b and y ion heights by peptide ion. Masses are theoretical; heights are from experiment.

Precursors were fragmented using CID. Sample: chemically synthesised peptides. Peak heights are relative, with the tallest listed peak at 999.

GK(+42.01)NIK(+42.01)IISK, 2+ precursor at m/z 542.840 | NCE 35
228.134 ... 250 = b_2
230.660 ... 10 = y_4^2
234.145 ... 330 = y_2
313.187 ... 30 = b_5^2
342.177 ... 80 = b_3
347.229 ... 250 = y_3
369.729 ... 60 = b_6^2
372.255 ... 30 = y_6^2
426.271 ... 30 = b_7^2
429.276 ... 110 = y_7^2
455.261 ... 200 = b_4
460.313 ... 320 = y_4
469.787 ... 60 = b_8^2
514.329 ... 240 = y_8^2
625.367 ... 180 = b_5
630.419 ... 899 = y_5
738.451 ... 310 = b_6
743.503 ... 559 = y_6
851.535 ... 450 = b_7
857.545 ... 999 = y_7
938.567 ... 140 = b_8

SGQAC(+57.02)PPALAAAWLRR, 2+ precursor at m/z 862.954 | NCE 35
273.119 ... 63 = b_3
331.220 ... 13 = y_2
344.156 ... 177 = b_4
444.304 ... 13 = y_3
504.187 ... 89 = b_5
562.838 ... 38 = y_10^2
601.240 ... 25 = b_6
611.364 ... 999 = y_11^2
630.383 ... 38 = y_4
691.380 ... 278 = y_12^2
698.293 ... 25 = b_7
701.421 ... 63 = y_5
726.898 ... 215 = y_13^2
769.330 ... 63 = b_8
772.458 ... 51 = y_6
775.898 ... 38 = b_15^2
790.928 ... 114 = y_14^2
819.438 ... 114 = y_15^2
843.495 ... 76 = y_7
882.414 ... 51 = b_9
953.451 ... 38 = b_10
956.579 ... 38 = y_8
1024.488 ... 25 = b_11
1095.525 ... 25 = b_12
1124.669 ... 76 = y_10
1221.721 ... 253 = y_11
1281.604 ... 13 = b_13
1381.752 ... 38 = y_12
1394.688 ... 13 = b_14
1550.790 ... 266 = b_15

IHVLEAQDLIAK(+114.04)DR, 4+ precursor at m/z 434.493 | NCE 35
175.119 ... 50 = y_1
201.778 ... 10 = y_4^3
232.155 ... 20 = b_4^2
251.150 ... 60 = b_2
266.646 ... 90 = y_3^2
277.168 ... 30 = y_6^3
290.146 ... 110 = y_2
296.676 ... 320 = b_5^2
302.164 ... 350 = y_4^2
315.510 ... 80 = y_7^3
332.195 ... 390 = b_6^2
350.219 ... 160 = b_3
358.706 ... 999 = y_5^2
381.875 ... 509 = y_9^3
396.224 ... 450 = b_7^2
415.248 ... 549 = y_6^2
424.890 ... 190 = y_10^3
453.738 ... 160 = b_8^2
462.584 ... 30 = y_11^3
463.303 ... 260 = b_4
472.762 ... 959 = y_7^2
482.609 ... 30 = b_12^3
495.607 ... 20 = y_12^3
510.280 ... 290 = b_9^2
520.951 ... 60 = b_13^3
532.284 ... 210 = y_3
536.791 ... 759 = y_8^2
541.293 ... 80 = y_13^3
566.822 ... 110 = b_10^2
572.309 ... 519 = y_9^2
592.345 ... 410 = b_5
602.340 ... 50 = b_11^2
603.321 ... 400 = y_4
636.831 ... 130 = y_10^2
663.382 ... 150 = b_6
693.373 ... 10 = y_11^2
716.405 ... 100 = y_5
791.441 ... 20 = b_7
906.468 ... 60 = b_8
1019.552 ... 10 = b_9

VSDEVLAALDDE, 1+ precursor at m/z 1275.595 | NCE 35
431.177 ... 30 = b_4
491.198 ... 10 = y_4
530.246 ... 20 = b_5
562.235 ... 30 = y_5
633.273 ... 130 = y_6
643.330 ... 130 = b_6
714.367 ... 470 = b_7
746.357 ... 200 = y_7
785.404 ... 869 = b_8
845.425 ... 30 = y_8
898.488 ... 999 = b_9
974.468 ... 60 = y_9
1013.515 ... 430 = b_10
1128.542 ... 549 = b_11

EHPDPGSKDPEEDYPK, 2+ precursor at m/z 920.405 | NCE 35
267.109 ... 20 = b_2
407.229 ... 150 = y_3
479.188 ... 200 = b_4
522.256 ... 40 = y_4
633.263 ... 20 = b_6
651.298 ... 30 = y_5
681.315 ... 400 = y_12^2
738.828 ... 10 = y_13^2
780.341 ... 20 = y_6
787.354 ... 470 = y_14^2
798.826 ... 10 = b_14^2
847.352 ... 30 = b_15^2
848.390 ... 20 = b_8
855.884 ... 130 = y_15^2
877.394 ... 639 = y_7
963.417 ... 200 = b_9
992.421 ... 90 = y_8
1120.516 ... 10 = y_9
1189.512 ... 30 = b_11
1207.548 ... 20 = y_10
1318.555 ... 20 = b_12
1361.622 ... 999 = y_12
1433.582 ... 70 = b_13
1476.649 ... 30 = y_13
1573.702 ... 110 = y_14
1596.645 ... 50 = b_14

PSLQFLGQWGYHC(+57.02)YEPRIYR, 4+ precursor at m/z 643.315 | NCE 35
185.092 ... 10 = b_2
298.176 ... 40 = b_3
352.714 ... 949 = y_5^2
417.235 ... 10 = y_6^2
426.235 ... 100 = b_4
431.877 ... 50 = y_9^3
451.266 ... 20 = y_3
486.231 ... 40 = y_10^3
498.767 ... 20 = y_7^2
505.238 ... 80 = y_11^3
567.265 ... 110 = y_12^3
573.303 ... 110 = b_5
578.782 ... 140 = y_8^2
607.367 ... 20 = y_4
609.951 ... 40 = y_13^3
628.958 ... 659 = y_14^3
647.311 ... 50 = y_9^2
666.653 ... 490 = y_15^3
686.387 ... 110 = b_6
704.420 ... 40 = y_5
707.849 ... 20 = b_12^2
715.676 ... 999 = y_16^3
728.843 ... 100 = y_10^2
743.409 ... 30 = b_7
757.354 ... 649 = y_11^2
758.362 ... 260 = y_17^3
787.864 ... 20 = b_13^2
799.381 ... 20 = b_19^3
825.067 ... 410 = y_19^3
833.463 ... 20 = y_6
850.394 ... 519 = y_12^2
869.396 ... 10 = b_14^2
871.467 ... 90 = b_8
914.423 ... 70 = y_13^2
933.917 ... 480 = b_15^2
942.934 ... 450 = y_14^2
996.526 ... 30 = y_7
999.476 ... 140 = y_15^2
1057.547 ... 20 = b_9
1073.010 ... 180 = y_16^2
1114.568 ... 20 = b_10
1137.039 ... 20 = y_17^2

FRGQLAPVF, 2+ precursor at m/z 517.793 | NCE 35
166.086 ... 80 = y_1
265.155 ... 20 = y_2
304.177 ... 10 = b_2
362.207 ... 739 = y_3
385.719 ... 220 = b_7^2
433.245 ... 110 = y_4
435.253 ... 749 = b_8^2
489.257 ... 30 = b_4
602.341 ... 100 = b_5
673.378 ... 999 = b_6
674.387 ... 290 = y_6
869.499 ... 250 = b_8

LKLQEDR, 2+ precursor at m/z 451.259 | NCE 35
175.119 ... 70 = y_1
242.186 ... 190 = b_2
290.146 ... 120 = y_2
355.270 ... 70 = b_3
394.717 ... 320 = y_6^2
419.188 ... 90 = y_3
547.247 ... 240 = y_4
612.372 ... 60 = b_5
660.331 ... 999 = y_5
727.398 ... 60 = b_6
788.426 ... 10 = y_6